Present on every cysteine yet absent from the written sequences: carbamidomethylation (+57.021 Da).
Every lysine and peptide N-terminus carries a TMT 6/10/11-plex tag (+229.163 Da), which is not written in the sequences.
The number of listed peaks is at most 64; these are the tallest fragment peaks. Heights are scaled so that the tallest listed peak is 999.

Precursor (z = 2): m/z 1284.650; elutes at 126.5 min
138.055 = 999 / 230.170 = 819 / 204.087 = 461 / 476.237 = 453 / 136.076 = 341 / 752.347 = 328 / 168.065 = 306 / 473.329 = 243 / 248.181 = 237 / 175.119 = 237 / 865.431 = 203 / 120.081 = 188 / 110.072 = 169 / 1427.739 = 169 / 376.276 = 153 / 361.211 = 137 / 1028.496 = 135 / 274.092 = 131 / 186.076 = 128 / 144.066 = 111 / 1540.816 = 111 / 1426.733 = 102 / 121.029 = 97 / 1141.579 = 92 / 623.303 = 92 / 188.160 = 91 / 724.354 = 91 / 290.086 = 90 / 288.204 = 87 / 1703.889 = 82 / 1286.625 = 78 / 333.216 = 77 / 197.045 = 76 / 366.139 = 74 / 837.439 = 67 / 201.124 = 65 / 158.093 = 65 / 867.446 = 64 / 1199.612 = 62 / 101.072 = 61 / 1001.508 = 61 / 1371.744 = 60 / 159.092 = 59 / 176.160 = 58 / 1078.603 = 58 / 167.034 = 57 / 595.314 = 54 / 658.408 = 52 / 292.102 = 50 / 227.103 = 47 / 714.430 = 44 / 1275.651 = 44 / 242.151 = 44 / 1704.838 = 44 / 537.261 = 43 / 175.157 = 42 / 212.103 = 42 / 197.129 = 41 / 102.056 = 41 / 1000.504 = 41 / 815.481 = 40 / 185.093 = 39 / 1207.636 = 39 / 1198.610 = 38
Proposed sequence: MDFELYLGYEYVTALQN[Deamidated]LR
Probability correct: 0.40
Lower-ranked matches: MDFELYLGYEYVTALQ[Deamidated]NLR (prob. 0.30); something else (prob. 0.30)
The doubt is over which residue is modified.
Neutral mass: 2567.285 Da
Assignments for the first candidate: imm. Q = 101.072, imm. E = 102.056, imm. F = 120.081, imm. Y = 136.076, y1-NH3 = 158.093, y1 = 175.119, intact tag = 230.170, y2 = 288.204, a1 = 333.216, b1 = 361.211, b2 = 476.237, a3 = 595.314, b3 = 623.303, a4 = 724.354, b4 = 752.347, a5 = 837.439, b5 = 865.431, a6 = 1000.504, b6 = 1028.496, y9 = 1078.603, b7 = 1141.579, b8 = 1198.610, y10 = 1207.636, precursor-H2O²⁺ = 1275.651, y13 = 1540.816

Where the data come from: Organism of origin: Bos taurus. Conditions of this sample: material: serum. Cleaved with trypsin. Instrument used: Q Exactive.